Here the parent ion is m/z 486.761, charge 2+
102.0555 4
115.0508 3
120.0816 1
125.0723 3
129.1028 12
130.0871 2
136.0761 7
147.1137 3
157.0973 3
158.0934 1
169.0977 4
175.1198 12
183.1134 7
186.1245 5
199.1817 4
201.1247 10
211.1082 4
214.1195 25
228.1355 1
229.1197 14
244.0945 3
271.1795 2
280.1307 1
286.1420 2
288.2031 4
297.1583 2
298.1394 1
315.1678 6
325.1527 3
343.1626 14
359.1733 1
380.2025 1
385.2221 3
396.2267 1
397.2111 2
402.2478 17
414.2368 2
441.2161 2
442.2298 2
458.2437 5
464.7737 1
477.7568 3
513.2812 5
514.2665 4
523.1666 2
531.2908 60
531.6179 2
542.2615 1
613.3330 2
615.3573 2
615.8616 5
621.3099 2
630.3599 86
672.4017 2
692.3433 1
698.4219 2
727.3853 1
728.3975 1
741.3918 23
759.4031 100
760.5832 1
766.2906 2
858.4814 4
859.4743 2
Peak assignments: 759.40 y6 | 630.36 y5 | 531.29 y4 | 214.12 b3 | 741.39 y6-H2O | 402.25 y3 | 229.12 int. VE | 343.16 b4 | 129.10 int. GV-CO | 175.12 y1 | 201.12 int. VE-CO | 315.17 a4 | 186.12 a3 | 513.28 y4-H2O | 288.20 y2 | 102.06 imm(E) | 514.27 y4-NH3 | 211.11 int. VE-H2O | 115.05 b2 | 385.22 y3-NH3 | 477.76 precursor-H2O(2+) | 157.10 int. GV | 325.15 b4-H2O | 244.09 int. EN | 414.24 a5 | 613.33 y5-NH3 | 271.18 y2-NH3 | 442.23 b5 | 286.14 int. GVE | 158.09 y1-NH3 | 228.14 int. NL | 380.20 y6(2+)
Leading candidate: GGVEVENLR
Reliability: secure
Competing matches: nothing close
Mods: none | Matched intensity: 85% | Cleavages seen: 7 of 8 | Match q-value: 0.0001 | Neutral mass: 971.507 Da

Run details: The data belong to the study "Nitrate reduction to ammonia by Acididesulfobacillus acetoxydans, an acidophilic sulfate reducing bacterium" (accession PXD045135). The sample comes from Acididesulfobacillus acetoxydans. Recorded for this sample: strain: DSM 29876; material: cells; medium: anoxic basal medium with glycerol and yeast extract; time: mid-exponential phase; treatment: sulfate as electron acceptor (20 mM sulfate). The protease here was trypsin. Fragmentation was carried out by HCD, with Orbitrap Exploris 480 as the instrument.